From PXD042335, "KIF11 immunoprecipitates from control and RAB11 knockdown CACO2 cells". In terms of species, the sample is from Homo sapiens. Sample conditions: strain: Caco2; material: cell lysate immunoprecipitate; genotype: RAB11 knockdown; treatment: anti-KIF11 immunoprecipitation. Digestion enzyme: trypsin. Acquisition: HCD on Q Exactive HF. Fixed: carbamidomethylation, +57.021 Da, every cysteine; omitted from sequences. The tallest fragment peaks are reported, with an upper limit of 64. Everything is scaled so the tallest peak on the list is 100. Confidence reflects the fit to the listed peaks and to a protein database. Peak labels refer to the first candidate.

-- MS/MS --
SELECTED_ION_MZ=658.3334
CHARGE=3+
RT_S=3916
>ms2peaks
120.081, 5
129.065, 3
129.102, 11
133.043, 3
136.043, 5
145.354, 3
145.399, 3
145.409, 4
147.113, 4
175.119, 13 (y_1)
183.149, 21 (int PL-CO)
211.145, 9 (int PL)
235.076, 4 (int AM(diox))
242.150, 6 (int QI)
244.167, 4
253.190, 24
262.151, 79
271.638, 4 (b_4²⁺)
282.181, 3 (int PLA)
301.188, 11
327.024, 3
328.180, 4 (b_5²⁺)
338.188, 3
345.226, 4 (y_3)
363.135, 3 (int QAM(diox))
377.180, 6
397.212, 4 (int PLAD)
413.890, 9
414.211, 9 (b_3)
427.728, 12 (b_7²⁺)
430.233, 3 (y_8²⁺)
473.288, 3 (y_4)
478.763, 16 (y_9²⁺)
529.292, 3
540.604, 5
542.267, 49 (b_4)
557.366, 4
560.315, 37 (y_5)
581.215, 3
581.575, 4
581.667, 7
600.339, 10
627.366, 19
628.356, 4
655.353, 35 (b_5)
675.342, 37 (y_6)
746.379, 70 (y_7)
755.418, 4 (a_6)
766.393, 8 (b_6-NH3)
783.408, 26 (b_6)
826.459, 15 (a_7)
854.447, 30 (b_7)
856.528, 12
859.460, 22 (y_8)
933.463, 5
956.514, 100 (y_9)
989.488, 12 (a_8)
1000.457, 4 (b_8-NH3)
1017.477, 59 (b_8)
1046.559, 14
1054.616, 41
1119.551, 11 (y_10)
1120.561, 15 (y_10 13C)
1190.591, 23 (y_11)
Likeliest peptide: RQEQIQAM(diox)PLADSQAVR (0.90)
Chemical formula: C80H137N27O29S
Calculated monoisotopic mass: 1971.9796 Da
Mass error: -0.6 ppm
Protein's organism: Homo sapiens
Neutral mass: 1971.978 Da
Order not shown by the fragments: R1-E3, A15-V16